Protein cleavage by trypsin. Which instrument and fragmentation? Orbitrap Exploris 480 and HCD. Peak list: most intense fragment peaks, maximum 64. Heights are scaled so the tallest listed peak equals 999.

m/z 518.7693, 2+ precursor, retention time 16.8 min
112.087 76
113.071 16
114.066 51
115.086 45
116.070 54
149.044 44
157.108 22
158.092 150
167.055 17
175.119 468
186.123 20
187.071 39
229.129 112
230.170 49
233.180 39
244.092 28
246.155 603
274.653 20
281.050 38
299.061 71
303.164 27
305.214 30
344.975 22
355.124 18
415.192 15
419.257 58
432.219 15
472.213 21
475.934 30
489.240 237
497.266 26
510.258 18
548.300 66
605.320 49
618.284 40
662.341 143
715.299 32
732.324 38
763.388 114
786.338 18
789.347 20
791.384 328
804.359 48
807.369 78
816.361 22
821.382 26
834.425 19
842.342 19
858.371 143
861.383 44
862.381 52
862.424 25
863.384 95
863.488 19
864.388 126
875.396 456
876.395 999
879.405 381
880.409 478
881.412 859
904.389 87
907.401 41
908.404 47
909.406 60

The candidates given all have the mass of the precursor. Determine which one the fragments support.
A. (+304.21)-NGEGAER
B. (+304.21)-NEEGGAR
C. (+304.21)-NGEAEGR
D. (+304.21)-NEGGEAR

It is D, (+304.21)-NEGGEAR.

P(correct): 99%
Fragment ions: y2 at 246.155 | y1 at 175.119 | b5 at 791.384 | y5 at 489.240 | y1-NH3 at 158.092 | b4 at 662.341 | a5 at 763.388 | y2-NH3 at 229.129 | imm R-NH3 at 112.087 | b2 at 548.300 | b1 at 419.257 | b3 at 605.320 | y6 at 618.284 | cleaved tag at 305.214 | EGG internal at 244.092 | b6 at 862.424 | y1-H2O at 157.108 | y5-NH3 at 472.213 | a6 at 834.425 | precursor-NH3^2 at 510.258 | y4 at 432.219 | y4-NH3 at 415.192